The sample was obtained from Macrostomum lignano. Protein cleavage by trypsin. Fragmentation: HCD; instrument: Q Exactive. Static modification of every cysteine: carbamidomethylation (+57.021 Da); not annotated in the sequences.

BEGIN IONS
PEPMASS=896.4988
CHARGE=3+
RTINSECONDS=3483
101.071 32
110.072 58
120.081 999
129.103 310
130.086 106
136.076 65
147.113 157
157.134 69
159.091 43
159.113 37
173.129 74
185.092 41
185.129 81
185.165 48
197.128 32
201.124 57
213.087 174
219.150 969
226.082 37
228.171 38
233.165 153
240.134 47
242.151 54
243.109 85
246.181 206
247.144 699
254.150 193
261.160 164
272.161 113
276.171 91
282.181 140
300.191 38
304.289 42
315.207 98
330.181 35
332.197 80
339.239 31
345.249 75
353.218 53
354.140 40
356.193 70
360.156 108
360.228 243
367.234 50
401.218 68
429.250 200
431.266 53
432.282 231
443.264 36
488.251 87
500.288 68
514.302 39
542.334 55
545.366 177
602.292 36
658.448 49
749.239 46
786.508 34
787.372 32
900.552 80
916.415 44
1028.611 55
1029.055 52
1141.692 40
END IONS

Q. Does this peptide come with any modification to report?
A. No modification to report.

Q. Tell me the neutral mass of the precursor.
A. Neutral mass = 3 × (m/z − 1.00728) = 2686.475 Da.

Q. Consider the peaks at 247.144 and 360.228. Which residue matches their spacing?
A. Observed 113.084, residue mass 113.084, matched to leucine or isoleucine (L/I).

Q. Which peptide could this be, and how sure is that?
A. VFLASLPDFKNNAELQNQILSVVK (0.99)

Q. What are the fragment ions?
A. 101.071 Imm-Q, 120.081 Imm-F, 129.103 y1-H2O, 130.086 y1-NH3, 147.113 y1, 157.134 int. LA-CO, 173.129 y3++, 185.092 int. PD-CO, 185.129 int. LA, 201.124 int. SL, 213.087 int. PD, 219.150 a2, 228.171 y2-H2O, 233.165 int. FL-CO, 242.151 int. LQ, 243.109 int. QN, 246.181 y2, 247.144 b2, 254.150 int. LAS-H2O, 261.160 int. FL, 272.161 int. LAS, 276.171 int. FK, 282.181 int. LSV-H2O, 300.191 int. LSV, 332.197 int. FLA, 345.249 y3, 356.193 int. LQN, 360.156 int. PDF, 360.228 b3, 431.266 b4, 432.282 y4, 488.251 int. PDFK, 500.288 b5-H2O, 545.366 y5, 602.292 int. PDFKN, 658.448 y6, 786.508 y7, 900.552 y8, 1028.611 y9, 1029.055 y18++, 1141.692 y10

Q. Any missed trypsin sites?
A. 1 in total, after K10.